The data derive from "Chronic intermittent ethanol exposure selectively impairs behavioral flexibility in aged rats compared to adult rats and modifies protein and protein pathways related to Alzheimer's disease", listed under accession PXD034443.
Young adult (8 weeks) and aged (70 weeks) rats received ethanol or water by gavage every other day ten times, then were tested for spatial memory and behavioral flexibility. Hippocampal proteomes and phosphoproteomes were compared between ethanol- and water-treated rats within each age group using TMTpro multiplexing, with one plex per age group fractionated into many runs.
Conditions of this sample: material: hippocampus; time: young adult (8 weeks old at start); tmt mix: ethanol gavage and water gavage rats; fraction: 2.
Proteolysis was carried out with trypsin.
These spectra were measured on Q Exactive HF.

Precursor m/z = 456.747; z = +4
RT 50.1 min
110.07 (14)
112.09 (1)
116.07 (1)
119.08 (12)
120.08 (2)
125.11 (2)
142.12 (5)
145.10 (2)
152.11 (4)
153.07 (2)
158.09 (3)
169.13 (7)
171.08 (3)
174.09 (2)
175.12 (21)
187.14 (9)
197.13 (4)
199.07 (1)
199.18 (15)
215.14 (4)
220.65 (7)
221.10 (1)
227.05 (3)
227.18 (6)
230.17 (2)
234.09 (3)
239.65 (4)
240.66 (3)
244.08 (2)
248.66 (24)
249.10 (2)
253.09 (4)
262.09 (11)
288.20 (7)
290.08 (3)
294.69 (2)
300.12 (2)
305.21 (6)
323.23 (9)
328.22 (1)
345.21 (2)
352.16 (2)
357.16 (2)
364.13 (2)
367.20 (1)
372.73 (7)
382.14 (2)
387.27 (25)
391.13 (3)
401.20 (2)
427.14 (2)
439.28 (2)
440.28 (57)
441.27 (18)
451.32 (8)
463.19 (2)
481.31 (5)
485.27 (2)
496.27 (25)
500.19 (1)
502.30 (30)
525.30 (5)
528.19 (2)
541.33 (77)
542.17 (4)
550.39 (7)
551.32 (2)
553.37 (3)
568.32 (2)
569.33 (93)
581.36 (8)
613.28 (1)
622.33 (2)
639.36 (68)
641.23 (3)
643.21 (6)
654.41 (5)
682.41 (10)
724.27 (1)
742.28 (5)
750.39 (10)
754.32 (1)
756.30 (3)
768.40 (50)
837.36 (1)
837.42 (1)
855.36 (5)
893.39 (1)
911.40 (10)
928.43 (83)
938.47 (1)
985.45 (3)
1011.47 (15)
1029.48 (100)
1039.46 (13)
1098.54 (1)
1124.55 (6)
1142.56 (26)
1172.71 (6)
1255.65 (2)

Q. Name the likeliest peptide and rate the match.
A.
- [+304.2071]-TYILTC[+57.0215]EHDVLR, 99%

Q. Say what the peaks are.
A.
  110.07 imm H
  112.09 imm R-NH3
  158.09 y1-NH3
  175.12 y1
  187.14 LT-CO internal
  197.13 LT-H2O internal
  199.18 IL-CO internal
  215.14 LT internal
  227.18 IL internal
  234.09 TC[+57.0215]-CO internal
  244.08 TC[+57.0215]-H2O internal
  253.09 HD internal
  262.09 TC[+57.0215] internal
  288.20 y2
  290.08 C[+57.0215]E internal
  305.21 whole tag
  328.22 ILT internal
  352.16 HDV internal
  364.13 EHD-H2O internal
  382.14 EHD internal
  387.27 y3
  391.13 TC[+57.0215]E internal
  427.14 C[+57.0215]EH internal
  485.27 y4-NH3
  502.30 y4
  528.19 TC[+57.0215]EH internal
  541.33 a2
  542.17 C[+57.0215]EHD internal
  551.32 b2-H2O
  569.33 b2
  622.33 y5-NH3
  639.36 y5
  654.41 a3
  682.41 b3
  750.39 y6-H2O
  768.40 y6
  911.40 y7-NH3
  928.43 y7
  1011.47 y8-H2O
  1029.48 y8
  1124.55 y9-H2O
  1142.56 y9
  1255.65 y10

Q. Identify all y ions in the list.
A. y1, y2, y3, y4, y5, y6, y7, y8, y9 and y10.

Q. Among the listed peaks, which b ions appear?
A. b2 and b3.

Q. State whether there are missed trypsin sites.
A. No missed sites.

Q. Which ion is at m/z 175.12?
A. For m/z 175.12, the assignment is y1: the last residue (R), charge 1+.